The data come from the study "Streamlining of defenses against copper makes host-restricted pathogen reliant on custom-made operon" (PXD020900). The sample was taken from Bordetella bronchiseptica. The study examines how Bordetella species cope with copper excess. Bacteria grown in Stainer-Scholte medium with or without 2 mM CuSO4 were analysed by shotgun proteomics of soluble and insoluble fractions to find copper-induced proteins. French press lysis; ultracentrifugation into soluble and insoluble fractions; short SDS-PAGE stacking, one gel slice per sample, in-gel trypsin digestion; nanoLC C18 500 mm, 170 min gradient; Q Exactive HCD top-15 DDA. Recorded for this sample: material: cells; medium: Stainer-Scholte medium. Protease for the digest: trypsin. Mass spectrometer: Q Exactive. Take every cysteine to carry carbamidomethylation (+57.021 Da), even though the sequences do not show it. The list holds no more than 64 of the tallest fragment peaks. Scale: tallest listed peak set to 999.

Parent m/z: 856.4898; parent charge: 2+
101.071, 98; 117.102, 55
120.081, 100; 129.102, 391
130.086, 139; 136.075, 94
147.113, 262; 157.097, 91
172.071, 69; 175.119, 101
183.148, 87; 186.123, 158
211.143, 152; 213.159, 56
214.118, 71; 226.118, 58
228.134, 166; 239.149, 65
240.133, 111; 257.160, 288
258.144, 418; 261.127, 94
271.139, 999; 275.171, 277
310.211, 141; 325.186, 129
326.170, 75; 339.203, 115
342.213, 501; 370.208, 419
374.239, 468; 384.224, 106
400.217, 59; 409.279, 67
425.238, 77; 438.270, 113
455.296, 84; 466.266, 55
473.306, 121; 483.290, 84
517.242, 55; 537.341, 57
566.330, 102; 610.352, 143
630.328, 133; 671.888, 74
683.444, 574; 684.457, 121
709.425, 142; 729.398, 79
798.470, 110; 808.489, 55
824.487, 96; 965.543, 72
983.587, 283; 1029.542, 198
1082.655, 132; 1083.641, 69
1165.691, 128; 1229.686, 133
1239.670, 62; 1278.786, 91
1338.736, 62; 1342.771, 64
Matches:
#1 VGNVIM[Oxidation]VGKDPLVVQK: firm
Monoisotopic mass: 1710.9702 Da
Backbone bonds with an ion: 12 of 15
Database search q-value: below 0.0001
Source protein: Elongation factor P (efp, Q7WLA9)
Protein positions: 9-24
Measured neutral mass: 1710.965 Da
Residues the ladder does not order: V1-G2, G8-K9, P11-L12
Peak identities:
271.139	b3
683.444	y6
342.213	a4
374.239	y3
370.208	b4
258.144	y2-17
129.102	a2
257.160	y2-18
983.587	y9
275.171	y2
147.113	y1
1029.542	b10
228.134	internal-VQ
186.123	internal-GK
211.143	internal-PL
310.211	internal-PLV
130.086	y1-17
1229.686	y11
630.328	b6
1082.655	y10
1165.691	y11-64
473.306	y4
798.470	y7
384.224	internal-GNVI
566.330	b6-64
101.071	imm(Q)
824.487	precursor-64^2
261.127	internal-IM[Oxidation]
157.097	b2
183.148	internal-PL-28
455.296	y4-18
483.290	b5
729.398	b7
425.238	internal-DPLV
326.170	internal-DPL
671.888	y12^2
965.543	b10-64
214.118	internal-NV
172.071	internal-GN
409.279	internal-PLVV
1342.771	y12
1239.670	b12
1338.736	b13
400.217	internal-VGKD
537.341	internal-PLVVQ
213.159	internal-VI
466.266	b5-17